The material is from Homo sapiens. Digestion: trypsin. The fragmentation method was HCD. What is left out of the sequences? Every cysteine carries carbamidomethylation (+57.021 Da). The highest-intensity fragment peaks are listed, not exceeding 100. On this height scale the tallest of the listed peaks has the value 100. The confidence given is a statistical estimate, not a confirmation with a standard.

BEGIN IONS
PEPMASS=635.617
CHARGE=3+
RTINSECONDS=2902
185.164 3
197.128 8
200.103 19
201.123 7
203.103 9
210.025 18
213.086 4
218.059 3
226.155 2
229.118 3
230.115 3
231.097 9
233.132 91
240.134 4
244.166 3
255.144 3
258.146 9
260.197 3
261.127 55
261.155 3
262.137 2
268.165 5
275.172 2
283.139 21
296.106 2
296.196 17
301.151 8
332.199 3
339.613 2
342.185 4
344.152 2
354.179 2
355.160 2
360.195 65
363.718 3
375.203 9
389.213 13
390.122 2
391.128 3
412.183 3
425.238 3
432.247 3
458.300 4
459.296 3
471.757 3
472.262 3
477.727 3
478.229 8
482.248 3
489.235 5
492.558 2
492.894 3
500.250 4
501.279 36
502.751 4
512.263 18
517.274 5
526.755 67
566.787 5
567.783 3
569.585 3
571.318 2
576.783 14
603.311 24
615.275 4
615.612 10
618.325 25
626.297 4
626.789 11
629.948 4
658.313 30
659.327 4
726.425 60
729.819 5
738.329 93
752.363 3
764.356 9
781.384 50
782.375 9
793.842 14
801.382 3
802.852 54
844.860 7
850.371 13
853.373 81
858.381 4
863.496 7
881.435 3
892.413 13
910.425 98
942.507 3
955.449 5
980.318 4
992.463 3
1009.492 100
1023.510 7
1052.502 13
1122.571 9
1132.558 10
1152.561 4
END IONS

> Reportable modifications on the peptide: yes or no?
Yes, it has carbamylation on the N-terminus.

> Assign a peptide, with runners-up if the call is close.
(+43.01)-GVTECYECHPKPTQR, 0.99

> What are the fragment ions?
200.103 -> b2; 283.139 -> b3-H2O; 301.151 -> b3; 363.718 -> y6^2+; 391.128 -> int(TEC); 412.183 -> b4-H2O; 432.247 -> y7^2+; 501.279 -> y4; 512.263 -> y8^2+; 567.783 -> y9-H2O^2+; 576.783 -> y9^2+; 629.948 -> p-NH3^3+; 658.313 -> y10^2+; 726.425 -> y6; 729.819 -> y11-NH3^2+; 738.329 -> y11^2+; 793.842 -> y12-H2O^2+; 802.852 -> y12^2+; 844.860 -> y13-NH3^2+; 853.373 -> y13^2+; 1023.510 -> y8; 1152.561 -> y9

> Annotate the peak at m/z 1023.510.
m/z 1023.510, ion y8, the last 8 residues (CHPKPTQR), charge 1+.

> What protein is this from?
SUMO-activating enzyme subunit 2 (UBA2, Q9UBT2), residues 154 to 168.